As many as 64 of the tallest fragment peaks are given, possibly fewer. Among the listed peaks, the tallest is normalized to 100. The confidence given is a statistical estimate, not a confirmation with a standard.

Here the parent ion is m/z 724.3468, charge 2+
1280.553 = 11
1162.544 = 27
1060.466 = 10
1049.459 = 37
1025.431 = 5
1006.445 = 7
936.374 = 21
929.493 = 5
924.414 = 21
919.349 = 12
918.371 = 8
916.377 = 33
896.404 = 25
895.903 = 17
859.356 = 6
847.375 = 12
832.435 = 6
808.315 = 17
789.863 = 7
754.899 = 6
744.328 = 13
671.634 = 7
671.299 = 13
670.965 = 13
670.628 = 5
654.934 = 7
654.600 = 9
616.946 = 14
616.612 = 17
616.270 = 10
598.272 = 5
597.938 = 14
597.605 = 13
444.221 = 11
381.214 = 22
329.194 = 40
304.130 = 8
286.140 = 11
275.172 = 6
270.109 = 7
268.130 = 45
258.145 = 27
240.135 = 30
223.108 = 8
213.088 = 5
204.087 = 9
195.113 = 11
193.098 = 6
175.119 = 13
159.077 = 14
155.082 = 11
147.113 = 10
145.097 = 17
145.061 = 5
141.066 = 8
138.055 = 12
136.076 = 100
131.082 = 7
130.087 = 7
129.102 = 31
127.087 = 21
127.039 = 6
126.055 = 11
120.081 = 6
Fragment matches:
  129.102 y1-H2O
  130.087 y1-NH3
  147.113 y1
  159.077 a1
  258.145 a2
  268.130 b2-H2O
  275.172 y2
  286.140 b2
  381.214 b3-H2O
  808.315 y6
  918.371 y7-H2O
  919.349 y7-NH3
  936.374 y7
  1049.459 y8
  1162.544 y9
Top candidate: E[Carbamidomethyl]VIIQC[Carbamidomethyl]EEDQK
ID confidence: 25%
Runners-up: [Carbamidomethyl]-EVIIQC[Carbamidomethyl]EEDQK [20%]
Too few site-determining ions to place the modification firmly.
Observed mass: 1446.679 Da

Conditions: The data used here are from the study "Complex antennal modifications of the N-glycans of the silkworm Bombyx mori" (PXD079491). The sample comes from Bombyx mori. Sample details: extract: HILIC glycopeptide enrichment, trypsin in-solution digest. Cleaved with trypsin. Spectra were acquired by HCD fragmentation; the instrument was Q Exactive HF.